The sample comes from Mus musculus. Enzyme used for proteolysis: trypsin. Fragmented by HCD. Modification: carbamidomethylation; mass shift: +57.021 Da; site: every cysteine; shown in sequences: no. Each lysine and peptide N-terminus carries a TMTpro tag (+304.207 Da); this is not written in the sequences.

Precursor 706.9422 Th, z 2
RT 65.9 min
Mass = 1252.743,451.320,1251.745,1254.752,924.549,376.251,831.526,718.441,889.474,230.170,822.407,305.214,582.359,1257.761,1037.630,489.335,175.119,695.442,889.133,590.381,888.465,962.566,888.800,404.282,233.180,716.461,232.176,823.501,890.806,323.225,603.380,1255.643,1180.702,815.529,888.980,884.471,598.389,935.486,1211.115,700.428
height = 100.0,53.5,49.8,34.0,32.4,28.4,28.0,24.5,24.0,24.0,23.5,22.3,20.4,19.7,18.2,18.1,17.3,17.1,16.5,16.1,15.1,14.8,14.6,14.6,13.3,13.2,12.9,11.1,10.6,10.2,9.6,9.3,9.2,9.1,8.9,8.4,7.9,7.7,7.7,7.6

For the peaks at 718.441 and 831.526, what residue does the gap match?
The residue matching the gap of 113.085 is leucine or isoleucine (L/I), residue mass 113.084.

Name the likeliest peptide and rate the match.
ALTQLMK, firm, 99%

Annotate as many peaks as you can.
451.320: y1, 924.549: y5, 376.251: b1, 831.526: b5, 718.441: b4, 305.214: cleaved tag, 582.359: y2, 1037.630: y6, 489.335: b2, 695.442: y3, 590.381: b3, 962.566: b6, 823.501: y4, 700.428: b4-H2O

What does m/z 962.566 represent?
Peak m/z 962.566 -> b6: the first 6 residues (ALTQLM), charge 1+.

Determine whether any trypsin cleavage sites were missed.
No missed cleavages.

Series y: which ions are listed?
y1, y2, y3, y4, y5 and y6.

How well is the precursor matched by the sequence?
The mass error is -1.4 ppm, as the calculated m/z is 706.9432.